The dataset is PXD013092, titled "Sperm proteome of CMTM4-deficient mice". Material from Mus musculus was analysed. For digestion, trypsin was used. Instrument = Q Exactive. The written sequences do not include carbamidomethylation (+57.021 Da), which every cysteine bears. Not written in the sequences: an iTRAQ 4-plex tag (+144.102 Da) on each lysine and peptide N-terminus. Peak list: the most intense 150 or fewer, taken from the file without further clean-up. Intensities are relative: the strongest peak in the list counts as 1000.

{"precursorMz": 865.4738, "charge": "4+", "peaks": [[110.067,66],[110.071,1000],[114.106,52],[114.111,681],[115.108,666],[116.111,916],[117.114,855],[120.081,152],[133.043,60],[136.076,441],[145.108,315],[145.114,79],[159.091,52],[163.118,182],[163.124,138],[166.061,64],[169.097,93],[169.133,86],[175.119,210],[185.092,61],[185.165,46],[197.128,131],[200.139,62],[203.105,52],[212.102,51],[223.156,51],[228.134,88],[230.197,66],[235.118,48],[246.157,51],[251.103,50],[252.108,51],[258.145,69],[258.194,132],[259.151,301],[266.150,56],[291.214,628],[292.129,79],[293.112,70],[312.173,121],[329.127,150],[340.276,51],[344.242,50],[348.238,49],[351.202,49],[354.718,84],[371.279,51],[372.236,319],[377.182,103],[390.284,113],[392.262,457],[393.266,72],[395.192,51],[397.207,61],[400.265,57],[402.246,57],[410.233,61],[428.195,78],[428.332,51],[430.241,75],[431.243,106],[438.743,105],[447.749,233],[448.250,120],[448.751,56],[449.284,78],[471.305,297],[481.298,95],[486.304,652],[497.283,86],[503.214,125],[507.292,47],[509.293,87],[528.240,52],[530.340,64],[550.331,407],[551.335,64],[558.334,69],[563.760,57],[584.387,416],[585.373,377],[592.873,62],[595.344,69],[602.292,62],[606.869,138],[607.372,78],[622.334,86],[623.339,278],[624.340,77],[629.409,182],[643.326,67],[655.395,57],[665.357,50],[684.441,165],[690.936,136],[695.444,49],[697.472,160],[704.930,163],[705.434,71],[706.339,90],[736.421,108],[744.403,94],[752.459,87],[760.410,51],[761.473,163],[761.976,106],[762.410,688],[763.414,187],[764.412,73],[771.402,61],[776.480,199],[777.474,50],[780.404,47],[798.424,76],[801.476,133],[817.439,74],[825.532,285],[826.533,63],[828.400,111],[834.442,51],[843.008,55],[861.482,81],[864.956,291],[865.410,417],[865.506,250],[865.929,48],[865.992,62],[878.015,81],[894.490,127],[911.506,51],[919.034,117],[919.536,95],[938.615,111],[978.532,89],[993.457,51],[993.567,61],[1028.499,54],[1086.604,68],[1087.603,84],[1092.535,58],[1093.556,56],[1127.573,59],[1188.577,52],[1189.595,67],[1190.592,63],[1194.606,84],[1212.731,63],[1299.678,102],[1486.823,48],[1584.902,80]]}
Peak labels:
| m/z | ion |
|---|---|
| 291.214 | y1 +K |
| 392.262 | y2 +T |
| 550.331 | y4 +GT |
| 665.357 | y5 +D |
| 762.410 | y6 +P |
| 861.482 | y7 +V |
| 431.243 | y7++ |
| 1189.595 | y10 +PAC |
| 259.151 | b1 +N |
| 372.236 | b2 +I |
| 471.305 | b3 +V |
| 584.387 | b4 +L |
| 697.472 | b5 +I |
| 825.532 | b6 +Q |
| 938.615 | b7 +L |
| 1212.731 | b9 +HH |
| 606.869 | b9++ |
| 655.395 | b10++ +P |
| 704.930 | b11++ +V |
| 761.473 | b12++ +I |
| 843.008 | b13++ +Y |
| 744.403 | y6-H2O |
| 344.242 | a2 |
| 169.097 | int PA |
| 169.133 | int PV-CO |
| 197.128 | int PV |
| 235.118 | int HP |
| 251.103 | int YS |
| 329.127 | int PAC |
| 428.195 | int PACV |
| 110.071 | imm H |
| 120.081 | imm F |
| 133.043 | imm C(cam) |
| 136.076 | imm Y |
| 145.108 | cleaved tag |
| 114.106 | reporter ion |
| 114.111 | reporter ion |
| 115.108 | reporter ion |
| 116.111 | reporter ion |
| 117.114 | reporter ion |
| 393.266 | y2 M+1 |
| 551.335 | y4 M+1 |
| 607.372 | b9++ M+1 |
| 705.434 | b11++ M+1 |
| 761.976 | b12++ M+1 |
| 763.414 | y6 M+1 |
| 764.412 | y6 M+2 |
| 826.533 | b6 M+1 |
| 1190.592 | y10 M+1 |
Peptide candidates: {"NIVLIQLHHPVIYSTHIFPACVPDGTTK": "99%"}
Formula: C154[13C]6H252N40[15N]2O41S; Calculated monoisotopic mass: 3457.8788 Da; Precursor mass error: -3.7 ppm; Bonds covered: 19 of 27; From protein: Inactive serine protease 39 (Prss39, O70169)